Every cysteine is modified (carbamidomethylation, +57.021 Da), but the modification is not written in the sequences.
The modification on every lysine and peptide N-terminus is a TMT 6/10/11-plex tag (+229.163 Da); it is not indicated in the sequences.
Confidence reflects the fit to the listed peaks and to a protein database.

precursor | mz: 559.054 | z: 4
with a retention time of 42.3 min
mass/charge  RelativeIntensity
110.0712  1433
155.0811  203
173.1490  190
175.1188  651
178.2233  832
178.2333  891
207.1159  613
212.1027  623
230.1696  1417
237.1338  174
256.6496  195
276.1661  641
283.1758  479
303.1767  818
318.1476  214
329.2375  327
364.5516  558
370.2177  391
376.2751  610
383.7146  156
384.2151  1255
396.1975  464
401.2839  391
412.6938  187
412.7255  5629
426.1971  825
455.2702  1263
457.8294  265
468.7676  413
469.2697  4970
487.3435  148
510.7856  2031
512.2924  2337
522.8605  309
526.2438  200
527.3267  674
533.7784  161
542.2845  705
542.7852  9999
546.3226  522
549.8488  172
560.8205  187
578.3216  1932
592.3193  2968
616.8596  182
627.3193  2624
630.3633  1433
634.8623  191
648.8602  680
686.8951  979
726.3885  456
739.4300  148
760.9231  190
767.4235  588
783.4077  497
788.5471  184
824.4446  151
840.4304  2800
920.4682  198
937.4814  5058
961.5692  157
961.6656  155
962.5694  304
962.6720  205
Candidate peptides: {"TIDAHGLM[+15.9949]VLPGGVDVHTR": "99%"}
Mods: oxidation on M8; Formula: C94[13C]4H162N27[15N]O29S; Theoretical neutral mass: 2232.1888 Da; Matched intensity: 74%; Backbone bonds with an ion: 15 of 18; From protein: Dihydropyrimidinase-related protein 4 (Dpysl4, Q62951)
Labelled peaks: immonium H (110.0712), PG internal (155.0811), y1 (175.1188), y3^2+ (207.1159), PGG internal (212.1027), intact tag (230.1696), VH internal (237.1338), y4^2+ (256.6496), y2 (276.1661), GLM[+15.9949] internal (318.1476), b5^2+ (384.2151), y3-NH3 (396.1975), b6^2+ (412.7255), PGGVD internal (426.1971), b7^2+ (469.2697), y4 (512.2924), b8-H2O^2+ (533.7784), b8^2+ (542.7852), b9^2+ (592.3193), y5 (627.3193), b4 (630.3633), b10^2+ (648.8602), y6 (726.3885), a5 (739.4300), b5 (767.4235), y7 (783.4077), b6 (824.4446), y8 (840.4304), y9 (937.4814)

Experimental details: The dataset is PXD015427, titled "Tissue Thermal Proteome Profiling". The sample derives from Rattus norvegicus. The protease used was trypsin. Fragment spectra were generated by HCD and measured on Q Exactive.